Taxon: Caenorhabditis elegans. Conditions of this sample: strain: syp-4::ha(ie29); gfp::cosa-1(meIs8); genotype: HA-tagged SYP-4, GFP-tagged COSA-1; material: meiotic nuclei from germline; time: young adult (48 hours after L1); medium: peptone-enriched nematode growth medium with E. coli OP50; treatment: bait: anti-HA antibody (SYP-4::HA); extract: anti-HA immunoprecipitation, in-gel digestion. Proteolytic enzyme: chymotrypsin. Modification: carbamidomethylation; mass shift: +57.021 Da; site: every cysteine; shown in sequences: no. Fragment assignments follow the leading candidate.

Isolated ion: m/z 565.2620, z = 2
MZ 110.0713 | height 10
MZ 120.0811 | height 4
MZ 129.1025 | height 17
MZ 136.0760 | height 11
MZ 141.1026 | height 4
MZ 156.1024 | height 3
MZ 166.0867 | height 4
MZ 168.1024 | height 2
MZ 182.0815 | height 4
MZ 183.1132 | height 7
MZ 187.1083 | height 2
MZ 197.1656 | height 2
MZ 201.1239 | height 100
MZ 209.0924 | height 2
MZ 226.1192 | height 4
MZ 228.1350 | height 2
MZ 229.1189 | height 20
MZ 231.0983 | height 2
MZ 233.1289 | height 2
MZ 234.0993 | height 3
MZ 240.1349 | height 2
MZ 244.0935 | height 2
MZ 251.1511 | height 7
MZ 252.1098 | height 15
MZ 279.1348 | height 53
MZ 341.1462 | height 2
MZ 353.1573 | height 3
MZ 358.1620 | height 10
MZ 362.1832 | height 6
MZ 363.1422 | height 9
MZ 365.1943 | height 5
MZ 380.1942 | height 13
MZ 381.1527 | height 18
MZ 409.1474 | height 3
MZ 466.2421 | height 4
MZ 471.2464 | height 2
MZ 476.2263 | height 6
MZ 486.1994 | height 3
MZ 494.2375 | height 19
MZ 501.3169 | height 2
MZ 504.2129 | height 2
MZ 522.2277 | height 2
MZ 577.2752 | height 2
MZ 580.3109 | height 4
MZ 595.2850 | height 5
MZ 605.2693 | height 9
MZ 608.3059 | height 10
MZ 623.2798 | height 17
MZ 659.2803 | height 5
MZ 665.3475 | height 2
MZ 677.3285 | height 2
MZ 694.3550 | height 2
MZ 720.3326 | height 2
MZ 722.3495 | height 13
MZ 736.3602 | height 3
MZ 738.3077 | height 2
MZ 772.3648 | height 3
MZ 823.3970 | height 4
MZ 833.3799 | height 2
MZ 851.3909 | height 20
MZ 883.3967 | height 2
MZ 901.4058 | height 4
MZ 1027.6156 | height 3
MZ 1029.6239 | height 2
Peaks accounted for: 110.0713: H immonium, 136.0760: Y immonium, 182.0815: y1+, 201.1239: a2+, 229.1189: b2+, 244.0935: int. NE, 251.1511: int. IH, 252.1098: int. HN, 279.1348: y2+, 341.1462: int. NEP, 358.1620: b3+, 362.1832: int. EIH-H2O, 363.1422: int. HNE-H2O, 365.1943: int. IHN, 380.1942: int. EIH, 381.1527: int. HNE, 471.2464: b4+, 494.2375: int. EIHN, 504.2129: y4-H2O+, 580.3109: a5+, 608.3059: b5+, 659.2803: y5+, 694.3550: a6+, 722.3495: b6+, 772.3648: y6+, 823.3970: a7+, 833.3799: b7-H2O+, 851.3909: b7+, 883.3967: y7-H2O+, 901.4058: y7+
Proposed peptides:
* DLEIHNEPY (99%)
Formula: C50H72N12O18
Matched intensity: 74%
Bond coverage: 7 of 8
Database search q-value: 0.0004
Protein match: 32 kDa GBP (lec-2, Q20684)
Location: 1197-1205
Measured neutral mass: 1128.509 Da
Stretches of unproven order: D1-L2